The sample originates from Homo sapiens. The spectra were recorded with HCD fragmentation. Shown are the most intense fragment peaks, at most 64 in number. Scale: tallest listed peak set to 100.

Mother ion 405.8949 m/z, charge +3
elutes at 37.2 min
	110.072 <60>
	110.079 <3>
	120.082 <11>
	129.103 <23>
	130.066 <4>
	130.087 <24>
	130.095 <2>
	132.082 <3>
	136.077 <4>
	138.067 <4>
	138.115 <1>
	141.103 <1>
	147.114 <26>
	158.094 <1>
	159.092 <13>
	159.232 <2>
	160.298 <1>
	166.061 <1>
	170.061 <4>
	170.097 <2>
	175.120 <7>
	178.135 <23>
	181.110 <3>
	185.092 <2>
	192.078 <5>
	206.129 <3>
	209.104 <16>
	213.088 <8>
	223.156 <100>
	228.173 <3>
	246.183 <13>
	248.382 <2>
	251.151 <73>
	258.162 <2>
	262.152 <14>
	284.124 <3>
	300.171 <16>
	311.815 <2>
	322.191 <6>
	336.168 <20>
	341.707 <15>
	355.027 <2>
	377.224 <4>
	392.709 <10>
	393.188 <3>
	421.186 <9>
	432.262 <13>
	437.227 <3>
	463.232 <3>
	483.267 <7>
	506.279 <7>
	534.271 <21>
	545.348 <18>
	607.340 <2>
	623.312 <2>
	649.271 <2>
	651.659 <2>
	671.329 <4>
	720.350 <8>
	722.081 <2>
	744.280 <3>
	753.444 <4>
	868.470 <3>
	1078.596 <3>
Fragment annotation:
  147.114 y1 +K
  246.183 y2 +V
  432.262 y3 +W
  545.348 y4 +L
  341.707 y5(2+) +H
  753.444 y6 +A
  377.224 y6(2+)
  868.470 y7 +D
  483.267 y8(2+) +P
  251.151 b2 +HI
  463.232 b4 +PD
  534.271 b5 +A
  671.329 b6 +H
  336.168 b6(2+)
  392.709 b7(2+) +L
  129.103 y1-H2O
  130.087 y1-NH3
  228.173 y2-H2O
  223.156 a2
  506.279 a5
  181.110 internal AH-CO
  185.092 internal PD-CO
  209.104 internal AH
  213.088 internal PD
  284.124 internal PDA
  300.171 internal LW
  322.191 internal AHL
  421.186 internal PDAH
  720.350 internal PDAHLW
  110.072 immonium H
  159.092 immonium W
Candidate: HIPDAHLWVK
ID confidence: 0.99
Mods: none
Explained intensity: 81%
Backbone bonds with an ion: 8 of 9
Source protein: Small ribosomal subunit protein mS29 (DAP3, P51398)
Location: 154-163
Order taken from the database: H1-I2